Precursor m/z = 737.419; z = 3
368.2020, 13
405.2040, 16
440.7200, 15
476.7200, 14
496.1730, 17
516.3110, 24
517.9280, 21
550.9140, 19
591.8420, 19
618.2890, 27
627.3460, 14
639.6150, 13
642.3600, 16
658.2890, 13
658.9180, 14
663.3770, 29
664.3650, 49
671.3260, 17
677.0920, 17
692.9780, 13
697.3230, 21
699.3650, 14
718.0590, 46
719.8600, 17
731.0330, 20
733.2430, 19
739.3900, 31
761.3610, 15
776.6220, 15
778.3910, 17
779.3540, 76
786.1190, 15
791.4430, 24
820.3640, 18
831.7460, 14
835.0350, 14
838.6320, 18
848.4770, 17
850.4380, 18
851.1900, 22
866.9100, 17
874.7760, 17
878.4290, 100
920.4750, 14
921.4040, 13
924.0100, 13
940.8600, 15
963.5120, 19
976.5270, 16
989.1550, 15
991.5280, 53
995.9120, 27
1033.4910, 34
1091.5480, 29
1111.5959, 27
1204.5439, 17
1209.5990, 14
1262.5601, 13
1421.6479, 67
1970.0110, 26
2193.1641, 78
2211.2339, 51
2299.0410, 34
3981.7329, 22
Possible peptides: {"KALEIYQHQVVVANILESR": "uncertain, 60%", "something else": "uncertain, 40%"}
Measured neutral mass: 2209.235 Da
Peak assignments: 1111.60 (b_9)

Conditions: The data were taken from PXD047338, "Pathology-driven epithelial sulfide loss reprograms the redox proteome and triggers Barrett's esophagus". The sample comes from Homo sapiens. Experimental condition: material: esophageal biopsy. Digestion enzyme: trypsin. Note that the instrument was timsTOF Pro 2.